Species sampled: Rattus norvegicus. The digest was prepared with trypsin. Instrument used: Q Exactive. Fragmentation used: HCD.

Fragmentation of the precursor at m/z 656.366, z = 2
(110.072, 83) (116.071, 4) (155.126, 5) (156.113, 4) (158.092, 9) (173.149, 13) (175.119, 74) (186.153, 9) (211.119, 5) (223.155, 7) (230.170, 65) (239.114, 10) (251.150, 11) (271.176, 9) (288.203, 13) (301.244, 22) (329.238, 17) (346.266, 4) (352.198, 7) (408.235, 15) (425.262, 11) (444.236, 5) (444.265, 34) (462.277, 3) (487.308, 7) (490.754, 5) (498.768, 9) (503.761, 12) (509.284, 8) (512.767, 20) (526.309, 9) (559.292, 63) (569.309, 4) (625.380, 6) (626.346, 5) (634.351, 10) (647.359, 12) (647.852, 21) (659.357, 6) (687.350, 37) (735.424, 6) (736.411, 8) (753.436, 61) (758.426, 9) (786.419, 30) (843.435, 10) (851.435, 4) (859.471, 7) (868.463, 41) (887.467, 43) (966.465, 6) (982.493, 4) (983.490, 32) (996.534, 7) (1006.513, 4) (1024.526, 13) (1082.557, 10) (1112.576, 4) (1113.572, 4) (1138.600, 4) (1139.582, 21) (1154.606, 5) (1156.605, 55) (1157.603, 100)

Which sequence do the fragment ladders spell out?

Precursor m/z 656.366 at 2+ works out to 1310.717 Da neutral mass.

From the C-terminus, the y series, with water plus one proton (19.018) as its origin:
y1 175.119: +156.101 = R
y2 288.203: +113.084 = L/I
y3 425.262: +137.059 = H
y4 526.309: +101.047 = T
y5 625.380: +99.071 = V
y6 753.436: +128.056 = Q
y7 868.463: +115.027 = D
y8 983.490: +115.027 = D
Step from the final y ion to the whole peptide (MH+): 328.23 = V with the terminal +229.16

b series | from N-terminus | start H+ (1.007):
b1 329.238: +328.231 = V with the terminal +229.16
b2 444.265: +115.027 = D
b3 559.292: +115.027 = D
b4 687.350: +128.058 = Q
b5 786.419: +99.069 = V
b6 887.467: +101.048 = T
b7 1024.526: +137.059 = H
Difference between MH+ less water and the last b ion: 269.19 = a gap consistent with L/I + R

Assigned peptide (+229.16)-VDDQVTHIR, theoretical mass 1310.715 Da. Note that the steps do not separate L from I.

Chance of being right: 99%
Assigned peaks:
110.072 → immonium H
158.092 → y1-NH3
175.119 → y1
211.119 → internal TH-CO
223.155 → internal HI-CO
230.170 → whole tag
239.114 → internal TH
251.150 → internal HI
271.176 → y2-NH3
288.203 → y2
301.244 → a1
329.238 → b1
352.198 → internal THI
408.235 → y3-NH3
425.262 → y3
444.265 → b2
503.761 → b7-H2O 2+
509.284 → y4-NH3
512.767 → b7 2+
526.309 → y4
559.292 → b3
569.309 → b8 2+
625.380 → y5
647.359 → parent-H2O 2+
647.852 → parent-NH3 2+
659.357 → a4
687.350 → b4
735.424 → y6-H2O
736.411 → y6-NH3
753.436 → y6
758.426 → a5
786.419 → b5
851.435 → y7-NH3
859.471 → a6
868.463 → y7
887.467 → b6
966.465 → y8-NH3
983.490 → y8
996.534 → a7
1006.513 → b7-H2O
1024.526 → b7